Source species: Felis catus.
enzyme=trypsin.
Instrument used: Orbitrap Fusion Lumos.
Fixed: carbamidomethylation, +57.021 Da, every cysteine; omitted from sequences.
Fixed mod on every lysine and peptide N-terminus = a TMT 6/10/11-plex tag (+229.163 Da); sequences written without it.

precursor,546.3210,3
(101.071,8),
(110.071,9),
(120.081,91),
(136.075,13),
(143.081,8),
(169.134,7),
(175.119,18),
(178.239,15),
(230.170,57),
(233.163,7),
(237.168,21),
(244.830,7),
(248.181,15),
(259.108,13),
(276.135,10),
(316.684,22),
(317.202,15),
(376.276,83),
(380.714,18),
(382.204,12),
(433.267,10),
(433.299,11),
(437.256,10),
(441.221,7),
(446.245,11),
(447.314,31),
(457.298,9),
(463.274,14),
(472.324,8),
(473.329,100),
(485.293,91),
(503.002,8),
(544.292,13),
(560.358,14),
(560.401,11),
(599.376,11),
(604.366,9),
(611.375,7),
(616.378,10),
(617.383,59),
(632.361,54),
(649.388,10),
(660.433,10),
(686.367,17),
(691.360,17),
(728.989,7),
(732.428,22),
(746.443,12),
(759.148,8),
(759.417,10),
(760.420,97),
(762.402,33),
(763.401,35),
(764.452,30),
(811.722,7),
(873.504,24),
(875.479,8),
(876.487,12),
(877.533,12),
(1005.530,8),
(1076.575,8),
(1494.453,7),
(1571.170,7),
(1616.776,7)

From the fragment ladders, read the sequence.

Precursor record: m/z 546.3210 | charge 3+ | neutral mass 1635.941 Da.

y series from the C-terminal end, starting value H2O + H+ (19.018):
y1 376.276: +357.258 = K(+229.16)
y2 473.329: +97.053 = P
y3 560.358: +87.029 = S
y4 617.383: +57.025 = G
y5 764.452: +147.069 = F
y6 877.533: +113.081 = L/I
Last y ion to whole peptide (MH+): 759.42 = unidentified residues

Stepping through the b ions from the N-terminus, beginning from a proton (1.007):
b1 317.202: +316.195 = S with the terminal +229.16
b3 485.293: +168.091 = a gap that could be A + P
b4 632.361: +147.068 = F
b5 760.420: +128.059 = Q
b6 873.504: +113.084 = L/I

What the steps support is S(168.091 Da)FQLFGSPK; they leave the rest open. L is written for L/I.

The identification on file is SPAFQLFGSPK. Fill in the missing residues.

168.091 = PA (calculated 168.090)
Total: 1635.939 Da calculated, 1635.941 Da from the precursor.

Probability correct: 0.99
Assignments: 376.276 = y1, 473.329 = y2, 237.168 = y2(2+), 560.358 = y3, 617.383 = y4, 764.452 = y5, 877.533 = y6, 317.202 = b1, 485.293 = b3, 632.361 = b4, 760.420 = b5, 873.504 = b6, 599.376 = y4-H2O, 746.443 = y5-H2O, 457.298 = a3, 604.366 = a4, 732.428 = a5, 276.135 = internal FQ, 101.071 = imm. Q, 120.081 = imm. F, 230.170 = intact tag